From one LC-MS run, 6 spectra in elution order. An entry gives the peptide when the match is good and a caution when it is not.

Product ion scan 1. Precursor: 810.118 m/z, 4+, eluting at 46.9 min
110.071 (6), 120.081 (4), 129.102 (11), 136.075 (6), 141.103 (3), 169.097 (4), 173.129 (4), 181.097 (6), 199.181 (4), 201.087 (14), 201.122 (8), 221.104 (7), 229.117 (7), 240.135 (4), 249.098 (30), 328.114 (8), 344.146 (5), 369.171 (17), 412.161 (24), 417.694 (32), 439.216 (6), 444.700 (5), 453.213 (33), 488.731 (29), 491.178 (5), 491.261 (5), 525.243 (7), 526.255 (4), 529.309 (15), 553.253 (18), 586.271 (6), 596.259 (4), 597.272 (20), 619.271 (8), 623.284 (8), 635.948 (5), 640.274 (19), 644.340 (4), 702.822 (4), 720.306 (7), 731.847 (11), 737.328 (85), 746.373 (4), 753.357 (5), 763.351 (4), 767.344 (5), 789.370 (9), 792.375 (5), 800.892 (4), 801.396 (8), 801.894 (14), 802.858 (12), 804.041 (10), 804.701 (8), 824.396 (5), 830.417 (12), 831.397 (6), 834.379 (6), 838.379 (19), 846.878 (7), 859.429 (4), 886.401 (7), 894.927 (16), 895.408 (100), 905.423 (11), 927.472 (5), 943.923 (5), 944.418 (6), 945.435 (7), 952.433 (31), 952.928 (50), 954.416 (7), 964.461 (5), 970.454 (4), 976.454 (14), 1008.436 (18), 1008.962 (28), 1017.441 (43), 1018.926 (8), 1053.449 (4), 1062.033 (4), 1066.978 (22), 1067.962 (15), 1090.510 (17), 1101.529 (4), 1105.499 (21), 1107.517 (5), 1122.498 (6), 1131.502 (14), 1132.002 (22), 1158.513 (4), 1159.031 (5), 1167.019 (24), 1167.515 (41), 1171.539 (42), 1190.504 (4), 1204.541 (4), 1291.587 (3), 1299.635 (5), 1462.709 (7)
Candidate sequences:
1. DMT(-18.01)PPVNPAAEVEDPDDYKPEDWDERPK | 0.55
2. D(-18.01)MTPPVNPAAEVEDPDDYKPEDWDERPK | 0.30
The fragments leave the site open.
Peak annotations for the leading candidate: y1-H2O+ = 129.102, immonium Y = 136.075, int(PA-CO) = 141.103, int(PA) = 169.097, int(T(-18.01)P) = 181.097, int(AE) = 201.087, int(EV-CO) = 201.122, int(EV) = 229.117, int(PAA) = 240.135, int(DPD) = 328.114, int(VED) = 344.146, int(PDDY) = 491.178, y4+ = 529.309, y9++ = 586.271, y14+++ = 597.272, int(PDDYK) = 619.271, b6+ = 623.284, y5+ = 644.340, b7-NH3+ = 720.306, y11++ = 731.847, b7+ = 737.328, y12++ = 789.370, y6+ = 830.417, b8+ = 834.379, y13-NH3++ = 838.379, y13++ = 846.878, y14-H2O++ = 886.401, y14++ = 895.408, b9+ = 905.423, y15-H2O++ = 943.923, y15-NH3++ = 944.418, y7+ = 945.435, y15++ = 952.928, b10+ = 976.454, y16-H2O++ = 1008.436, y16++ = 1017.441, y17++ = 1066.978, b11+ = 1105.499, y18-H2O++ = 1122.498, y18++ = 1131.502, y18++ isotope = 1132.002, y19-NH3++ = 1158.513, y19++ = 1167.019, y19++ isotope = 1167.515, y9+ = 1171.539, y10+ = 1299.635, y11+ = 1462.709

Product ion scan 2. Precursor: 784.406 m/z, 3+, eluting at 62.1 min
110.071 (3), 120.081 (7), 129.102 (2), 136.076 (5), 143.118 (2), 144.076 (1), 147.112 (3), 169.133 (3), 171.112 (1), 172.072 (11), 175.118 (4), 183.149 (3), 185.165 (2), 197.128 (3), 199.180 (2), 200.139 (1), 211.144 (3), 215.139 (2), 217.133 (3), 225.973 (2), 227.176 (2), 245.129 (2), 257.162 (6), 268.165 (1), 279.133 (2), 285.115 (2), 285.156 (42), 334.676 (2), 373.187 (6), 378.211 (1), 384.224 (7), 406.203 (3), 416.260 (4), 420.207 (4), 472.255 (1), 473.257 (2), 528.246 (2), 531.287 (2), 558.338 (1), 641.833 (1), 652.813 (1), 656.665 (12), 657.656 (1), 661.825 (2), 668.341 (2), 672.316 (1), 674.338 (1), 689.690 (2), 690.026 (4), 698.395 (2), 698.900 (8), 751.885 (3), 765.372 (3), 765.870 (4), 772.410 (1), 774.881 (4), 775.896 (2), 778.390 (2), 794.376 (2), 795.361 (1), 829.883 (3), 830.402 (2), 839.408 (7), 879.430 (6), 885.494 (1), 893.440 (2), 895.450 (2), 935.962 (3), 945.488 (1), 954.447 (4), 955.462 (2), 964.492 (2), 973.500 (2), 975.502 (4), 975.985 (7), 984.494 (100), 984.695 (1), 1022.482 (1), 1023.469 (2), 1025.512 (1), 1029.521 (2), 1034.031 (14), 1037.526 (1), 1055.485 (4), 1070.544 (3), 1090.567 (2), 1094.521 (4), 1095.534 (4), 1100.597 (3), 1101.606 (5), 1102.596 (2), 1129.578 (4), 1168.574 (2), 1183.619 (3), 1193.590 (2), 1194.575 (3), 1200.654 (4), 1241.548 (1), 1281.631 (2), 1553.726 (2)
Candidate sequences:
1. NGLVPIVEPEILTDGNHDLQR with a sodium ion in place of a proton (+21.982 Da); the site is not settled | 0.90
Peak annotations: immonium H = 110.071, int(GL-CO) = 143.118, a2+ = 144.076, int(VP-CO) = 169.133, int(GL) = 171.112, b2+ = 172.072, y1+ = 175.118, int(PI-CO) = 183.149, int(VP) = 197.128, int(IL-CO) = 199.180, int(PI) = 211.144, int(LT) = 215.139, int(IL) = 227.176, a3+ = 257.162, b3+ = 285.156, y5++ = 334.676, b4+ = 384.224, y3+ = 416.260, y7++ = 420.207, y9++ = 528.246, y4+ = 531.287, y5+ = 668.341, y18+++ = 689.690, y13++ = 765.372, y13++ isotope = 765.870, prec-H2O+++ = 778.390, y14++ = 829.883, y7+ = 839.408, y15++ = 879.430, y16++ = 935.962, y8+ = 954.447, y17-H2O++ = 975.502, y17-NH3++ = 975.985, y17++ = 984.494, y18-NH3++ = 1025.512, y18++ = 1034.031, y9+ = 1055.485, b10+ = 1070.544, y19++ = 1090.567, y10+ = 1168.574, b11+ = 1183.619, y11+ = 1281.631

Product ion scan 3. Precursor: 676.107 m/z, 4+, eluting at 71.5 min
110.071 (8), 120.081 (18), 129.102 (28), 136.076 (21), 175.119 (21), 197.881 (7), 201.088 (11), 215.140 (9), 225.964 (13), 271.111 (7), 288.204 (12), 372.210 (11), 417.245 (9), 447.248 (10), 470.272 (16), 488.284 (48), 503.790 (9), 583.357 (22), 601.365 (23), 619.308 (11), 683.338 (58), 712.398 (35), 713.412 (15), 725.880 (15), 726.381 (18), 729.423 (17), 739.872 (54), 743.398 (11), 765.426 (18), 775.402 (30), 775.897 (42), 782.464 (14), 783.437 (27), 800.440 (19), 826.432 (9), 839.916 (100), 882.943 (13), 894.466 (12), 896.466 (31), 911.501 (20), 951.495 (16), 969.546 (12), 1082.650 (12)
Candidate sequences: unidentified

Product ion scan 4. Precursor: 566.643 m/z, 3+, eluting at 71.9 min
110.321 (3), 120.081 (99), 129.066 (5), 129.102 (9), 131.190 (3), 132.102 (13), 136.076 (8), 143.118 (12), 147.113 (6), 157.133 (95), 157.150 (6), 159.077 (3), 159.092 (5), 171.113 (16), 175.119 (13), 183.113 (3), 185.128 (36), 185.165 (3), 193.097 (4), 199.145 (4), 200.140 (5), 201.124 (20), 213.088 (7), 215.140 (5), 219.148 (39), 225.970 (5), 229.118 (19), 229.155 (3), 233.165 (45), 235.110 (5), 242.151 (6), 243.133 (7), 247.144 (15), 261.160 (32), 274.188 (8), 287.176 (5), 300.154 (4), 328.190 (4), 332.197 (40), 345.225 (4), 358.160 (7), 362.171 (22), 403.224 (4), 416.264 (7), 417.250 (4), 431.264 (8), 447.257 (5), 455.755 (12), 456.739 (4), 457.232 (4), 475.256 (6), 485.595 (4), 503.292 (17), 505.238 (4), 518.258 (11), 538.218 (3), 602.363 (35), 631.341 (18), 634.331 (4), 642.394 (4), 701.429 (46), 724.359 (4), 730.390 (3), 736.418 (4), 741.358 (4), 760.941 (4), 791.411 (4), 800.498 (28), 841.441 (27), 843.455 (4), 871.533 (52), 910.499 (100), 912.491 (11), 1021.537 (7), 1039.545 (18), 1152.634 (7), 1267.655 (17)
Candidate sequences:
1. AIFVDLEPT(-18.01)VIDEVR | 0.85
Peak annotations: immonium F = 120.081, a2+ = 157.133, y1+ = 175.119, int(T(-18.01)V) = 183.113, b2+ = 185.128, int(DL-CO) = 201.124, int(LE-CO) = 215.140, int(FV-CO) = 219.148, int(DL) = 229.118, int(IF-CO) = 233.165, int(LE) = 243.133, int(FV) = 247.144, int(IF) = 261.160, y2+ = 274.188, int(VDL) = 328.190, b3+ = 332.197, int(DLE) = 358.160, int(FVD) = 362.171, b4+ = 431.264, y8++ = 455.755, int(VDLE) = 457.232, int(IFVD) = 475.256, y4+ = 518.258, y5+ = 631.341, y11++ = 634.331, y8+ = 910.499, y9-H2O+ = 1021.537, y9+ = 1039.545, y10+ = 1152.634, y11+ = 1267.655

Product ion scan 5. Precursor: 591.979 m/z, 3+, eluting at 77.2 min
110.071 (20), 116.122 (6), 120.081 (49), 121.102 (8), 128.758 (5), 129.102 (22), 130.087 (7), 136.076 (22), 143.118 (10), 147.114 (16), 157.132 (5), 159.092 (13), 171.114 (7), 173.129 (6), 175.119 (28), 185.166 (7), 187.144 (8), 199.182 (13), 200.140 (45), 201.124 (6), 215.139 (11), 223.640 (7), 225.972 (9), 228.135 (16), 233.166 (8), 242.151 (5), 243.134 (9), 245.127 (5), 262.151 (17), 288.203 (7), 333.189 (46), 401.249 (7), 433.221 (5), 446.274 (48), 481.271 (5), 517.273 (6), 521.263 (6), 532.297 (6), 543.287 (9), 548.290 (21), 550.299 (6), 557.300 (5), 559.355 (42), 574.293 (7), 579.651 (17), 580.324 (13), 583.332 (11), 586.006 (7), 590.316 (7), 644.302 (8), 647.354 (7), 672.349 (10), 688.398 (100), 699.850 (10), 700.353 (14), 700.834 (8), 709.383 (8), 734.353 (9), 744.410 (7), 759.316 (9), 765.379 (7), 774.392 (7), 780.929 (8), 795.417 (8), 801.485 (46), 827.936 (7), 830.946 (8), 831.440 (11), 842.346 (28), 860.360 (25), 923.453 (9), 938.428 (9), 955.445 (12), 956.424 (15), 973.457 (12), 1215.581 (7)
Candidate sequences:
1. GLGTE(+57.02)EDTLIEILASR | 0.20
2. GLGTEE(+57.02)DTLIEILASR | 0.20
3. GLGTEED(+57.02)TLIEILASR | 0.15
4. (+57.02)-GLGTEEDTLIEILASR | 0.10
The fragments leave the site open.
Peak annotations for the leading candidate: a2+ = 143.118, b2+ = 171.114, y1+ = 175.119, int(TL-CO) = 187.144, a3+ = 200.140, int(TL) = 215.139, y4++ = 223.640, b3+ = 228.135, int(IE) = 243.134, y2-NH3+ = 245.127, y2+ = 262.151, y3+ = 333.189, y7++ = 401.249, y4+ = 446.274, y5+ = 559.355, y6+ = 688.398, b7+ = 759.316, y7+ = 801.485, b8-H2O+ = 842.346, b8+ = 860.360, b9-H2O+ = 955.445, b9+ = 973.457, b11+ = 1215.581

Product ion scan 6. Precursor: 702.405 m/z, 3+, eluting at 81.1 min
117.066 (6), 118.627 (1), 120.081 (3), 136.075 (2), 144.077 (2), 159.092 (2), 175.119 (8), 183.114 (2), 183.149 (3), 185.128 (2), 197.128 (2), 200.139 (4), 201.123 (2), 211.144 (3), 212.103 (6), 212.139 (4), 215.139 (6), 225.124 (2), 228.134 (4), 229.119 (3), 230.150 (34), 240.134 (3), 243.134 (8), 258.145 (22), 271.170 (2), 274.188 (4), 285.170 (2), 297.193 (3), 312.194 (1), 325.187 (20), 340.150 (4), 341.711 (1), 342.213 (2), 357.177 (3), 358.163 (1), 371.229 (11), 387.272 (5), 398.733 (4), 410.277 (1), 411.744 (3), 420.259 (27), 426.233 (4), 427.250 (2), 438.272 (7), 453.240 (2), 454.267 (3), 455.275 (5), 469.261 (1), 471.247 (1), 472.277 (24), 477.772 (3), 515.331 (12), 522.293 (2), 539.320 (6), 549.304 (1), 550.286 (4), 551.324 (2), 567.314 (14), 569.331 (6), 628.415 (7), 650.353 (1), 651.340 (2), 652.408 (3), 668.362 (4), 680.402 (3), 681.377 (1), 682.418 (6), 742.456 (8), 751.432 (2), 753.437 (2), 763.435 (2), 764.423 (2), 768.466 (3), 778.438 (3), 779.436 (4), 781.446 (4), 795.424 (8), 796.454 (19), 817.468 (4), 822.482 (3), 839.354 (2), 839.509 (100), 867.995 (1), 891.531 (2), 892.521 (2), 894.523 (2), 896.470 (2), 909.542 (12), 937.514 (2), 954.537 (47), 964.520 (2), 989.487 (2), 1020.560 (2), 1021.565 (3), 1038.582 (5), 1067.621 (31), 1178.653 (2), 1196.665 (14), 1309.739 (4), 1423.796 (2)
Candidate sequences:
1. (+57.02)-SLLTPLNLEIDPNIQIVR | 0.65
Peak annotations: a1+ = 117.066, y1+ = 175.119, int(PL-CO) = 183.149, int(LT-H2O) = 197.128, int(LN-CO) = 200.139, int(ID-CO) = 201.123, int(PL) = 211.144, int(PN) = 212.103, int(LT) = 215.139, int(LE-H2O) = 225.124, int(LN) = 228.134, int(ID) = 229.119, a2+ = 230.150, b2-H2O+ = 240.134, int(LE) = 243.134, b2+ = 258.145, y2+ = 274.188, int(LTP) = 312.194, int(PLN) = 325.187, int(EID-H2O) = 340.150, int(NLE) = 357.177, int(EID) = 358.163, b3+ = 371.229, y3+ = 387.272, y7-NH3++ = 411.744, y7++ = 420.259, int(TPLN) = 426.233, int(PLNL) = 438.272, b4-H2O+ = 454.267, y8-NH3++ = 469.261, int(LEID) = 471.247, b4+ = 472.277, y8++ = 477.772, y4+ = 515.331, b5-H2O+ = 551.324, int(PLNLE) = 567.314, b5+ = 569.331, y5+ = 628.415, int(PLNLEI) = 680.402, b6+ = 682.418, y6+ = 742.456, a7+ = 768.466, b7-NH3+ = 779.436, b7+ = 796.454, y14++ = 817.468, y7-NH3+ = 822.482, y7+ = 839.509, y15++ = 867.995, b8-H2O+ = 891.531, b8-NH3+ = 892.521, b8+ = 909.542, y8-NH3+ = 937.514, y8+ = 954.537, b9-NH3+ = 1021.565, b9+ = 1038.582, y9+ = 1067.621, y10-H2O+ = 1178.653, y10+ = 1196.665, y11+ = 1309.739, y12+ = 1423.796

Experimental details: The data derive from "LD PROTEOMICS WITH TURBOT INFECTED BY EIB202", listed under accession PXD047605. Source organism: Scophthalmus maximus. Experimental condition: material: liver lipid droplets; time: 48 hours post-injection; treatment: PBS injection (control). Proteolysis was carried out with trypsin. MS/MS on Q Exactive HF, fragmentation by HCD.